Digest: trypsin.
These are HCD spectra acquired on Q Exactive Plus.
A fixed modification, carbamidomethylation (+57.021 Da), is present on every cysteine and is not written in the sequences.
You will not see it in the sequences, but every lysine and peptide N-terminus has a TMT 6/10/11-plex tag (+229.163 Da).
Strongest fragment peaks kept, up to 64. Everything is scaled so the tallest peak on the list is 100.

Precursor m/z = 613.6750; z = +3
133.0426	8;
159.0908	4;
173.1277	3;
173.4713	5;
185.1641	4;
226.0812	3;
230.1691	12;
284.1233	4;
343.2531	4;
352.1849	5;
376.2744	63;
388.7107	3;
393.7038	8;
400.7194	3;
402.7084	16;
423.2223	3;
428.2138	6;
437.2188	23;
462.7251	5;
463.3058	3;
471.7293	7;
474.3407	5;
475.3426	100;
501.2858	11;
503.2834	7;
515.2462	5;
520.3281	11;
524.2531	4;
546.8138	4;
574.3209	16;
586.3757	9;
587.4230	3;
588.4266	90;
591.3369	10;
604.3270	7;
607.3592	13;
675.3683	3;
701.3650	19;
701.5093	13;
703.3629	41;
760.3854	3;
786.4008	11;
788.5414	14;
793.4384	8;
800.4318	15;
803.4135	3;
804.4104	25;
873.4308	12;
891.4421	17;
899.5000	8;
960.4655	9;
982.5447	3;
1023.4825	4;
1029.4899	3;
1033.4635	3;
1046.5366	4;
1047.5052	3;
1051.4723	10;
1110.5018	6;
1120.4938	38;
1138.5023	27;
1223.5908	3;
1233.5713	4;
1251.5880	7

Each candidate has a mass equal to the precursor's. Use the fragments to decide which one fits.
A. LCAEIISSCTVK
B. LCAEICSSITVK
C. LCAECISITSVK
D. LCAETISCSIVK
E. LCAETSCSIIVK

E (LCAETSCSIIVK).

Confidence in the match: 99%
Annotation:
376.2744 → y1
475.3426 → y2
588.4266 → y3
701.5093 → y4
788.5414 → y5
343.2531 → b1
503.2834 → b2
574.3209 → b3
703.3629 → b4
804.4104 → b5
891.4421 → b6
1051.4723 → b7
1138.5023 → b8
1251.5880 → b9
786.4008 → b5-18
873.4308 → b6-18
1033.4635 → b7-18
1120.4938 → b8-18
1233.5713 → b9-18
675.3683 → a4
1023.4825 → a7
1110.5018 → a8
1223.5908 → a9
133.0426 → imm C(cam)
230.1691 → intact tag